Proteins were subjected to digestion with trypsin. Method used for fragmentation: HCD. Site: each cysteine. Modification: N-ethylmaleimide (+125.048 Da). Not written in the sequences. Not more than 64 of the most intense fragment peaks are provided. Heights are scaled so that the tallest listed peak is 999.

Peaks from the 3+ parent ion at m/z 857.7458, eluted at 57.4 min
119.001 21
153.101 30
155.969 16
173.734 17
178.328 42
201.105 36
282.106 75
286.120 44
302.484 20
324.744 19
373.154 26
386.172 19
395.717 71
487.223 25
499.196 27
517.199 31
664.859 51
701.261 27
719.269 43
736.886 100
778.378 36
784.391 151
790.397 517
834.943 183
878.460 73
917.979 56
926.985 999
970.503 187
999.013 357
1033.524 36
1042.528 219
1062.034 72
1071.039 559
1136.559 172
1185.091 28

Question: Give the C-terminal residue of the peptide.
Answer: It is arginine (R).

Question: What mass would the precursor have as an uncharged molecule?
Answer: M = (m/z − 1.00728) × 3 = 2570.216 Da.

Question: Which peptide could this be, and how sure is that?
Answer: DSPMGSGSPSPVGSPVVGADGSAPFRR
Probability correct: 99%

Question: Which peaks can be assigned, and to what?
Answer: 282.11 is b3-H2O, 286.12 is internal-PMG, 373.15 is internal-SPMG, 395.72 is y7²⁺, 664.86 is y13²⁺, 701.26 is b8-H2O, 719.27 is b8, 736.89 is y15²⁺, 790.40 is y25³⁺, 834.94 is y17²⁺, 878.46 is y18²⁺, 917.98 is y19-H2O²⁺, 926.99 is y19²⁺, 970.50 is y20²⁺, 999.01 is y21²⁺, 1033.52 is y10, 1042.53 is y22²⁺, 1062.03 is y23-H2O²⁺, 1071.04 is y23²⁺, 1136.56 is y24²⁺, 1185.09 is y25²⁺